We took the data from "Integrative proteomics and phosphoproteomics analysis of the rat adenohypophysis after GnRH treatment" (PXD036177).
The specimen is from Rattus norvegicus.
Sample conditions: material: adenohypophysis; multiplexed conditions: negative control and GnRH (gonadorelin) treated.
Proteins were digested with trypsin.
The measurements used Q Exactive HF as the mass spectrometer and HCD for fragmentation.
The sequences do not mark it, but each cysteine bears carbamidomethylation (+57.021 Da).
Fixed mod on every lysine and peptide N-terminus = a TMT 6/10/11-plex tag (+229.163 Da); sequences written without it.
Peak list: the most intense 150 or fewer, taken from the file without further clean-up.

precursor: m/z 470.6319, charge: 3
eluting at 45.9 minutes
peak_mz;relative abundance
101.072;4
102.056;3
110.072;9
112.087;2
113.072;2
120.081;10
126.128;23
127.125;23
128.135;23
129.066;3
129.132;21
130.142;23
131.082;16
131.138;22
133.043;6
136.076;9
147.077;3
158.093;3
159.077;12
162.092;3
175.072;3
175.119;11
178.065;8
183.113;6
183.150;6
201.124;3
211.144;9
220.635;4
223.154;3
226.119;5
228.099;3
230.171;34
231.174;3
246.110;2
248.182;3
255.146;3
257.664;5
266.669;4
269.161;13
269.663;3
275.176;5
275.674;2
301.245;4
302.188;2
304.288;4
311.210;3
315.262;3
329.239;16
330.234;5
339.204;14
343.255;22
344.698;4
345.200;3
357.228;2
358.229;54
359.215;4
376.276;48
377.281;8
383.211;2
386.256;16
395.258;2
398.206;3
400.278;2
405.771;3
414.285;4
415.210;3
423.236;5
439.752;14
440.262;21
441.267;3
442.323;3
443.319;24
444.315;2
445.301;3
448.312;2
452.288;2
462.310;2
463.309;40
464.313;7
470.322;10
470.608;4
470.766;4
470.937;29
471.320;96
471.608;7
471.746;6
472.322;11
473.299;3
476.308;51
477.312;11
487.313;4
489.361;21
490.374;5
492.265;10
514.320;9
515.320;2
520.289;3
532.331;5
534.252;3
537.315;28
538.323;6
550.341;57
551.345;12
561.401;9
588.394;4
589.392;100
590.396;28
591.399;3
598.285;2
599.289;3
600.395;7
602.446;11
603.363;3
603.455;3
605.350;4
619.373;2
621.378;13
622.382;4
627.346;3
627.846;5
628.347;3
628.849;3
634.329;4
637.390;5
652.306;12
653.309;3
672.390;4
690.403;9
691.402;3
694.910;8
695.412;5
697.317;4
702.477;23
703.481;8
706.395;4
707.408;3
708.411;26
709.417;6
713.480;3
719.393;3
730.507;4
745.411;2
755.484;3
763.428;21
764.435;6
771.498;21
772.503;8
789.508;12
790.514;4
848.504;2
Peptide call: VFLISASSK
Confidence in the match: 99%
Monoisotopic mass: 1408.8695 Da
Explained intensity: 51%
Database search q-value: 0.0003
Observed mass: 1408.874 Da
Matched peaks:
376.28 y1
463.31 y2
550.34 y3
621.38 y4
708.41 y5
329.24 b1
476.31 b2
589.39 b3
702.48 b4
789.51 b5
445.30 y2-H2O
223.15 y2-H2O++
532.33 y3-H2O
266.67 y3-H2O++
603.36 y4-H2O
302.19 y4-H2O++
690.40 y5-H2O
771.50 b5-H2O
301.25 a1
448.31 a2
561.40 a3
131.08 internal SA-CO
147.08 internal SS-CO
159.08 internal SA
175.07 internal SS
183.11 internal IS-H2O
201.12 internal IS
228.10 internal SAS-H2O
246.11 internal SAS
120.08 Imm-F
230.17 intact tag
126.13 tag reporter
127.13 tag reporter
128.14 tag reporter
129.13 tag reporter
130.14 tag reporter
131.14 tag reporter
231.17 intact tag M+1
377.28 y1 M+1
464.31 y2 M+1
477.31 b2 M+1
551.35 y3 M+1
590.40 b3 M+1
591.40 b3 M+2
622.38 y4 M+1
691.40 y5-H2O M+1
703.48 b4 M+1
709.42 y5 M+1
772.50 b5-H2O M+1
790.51 b5 M+1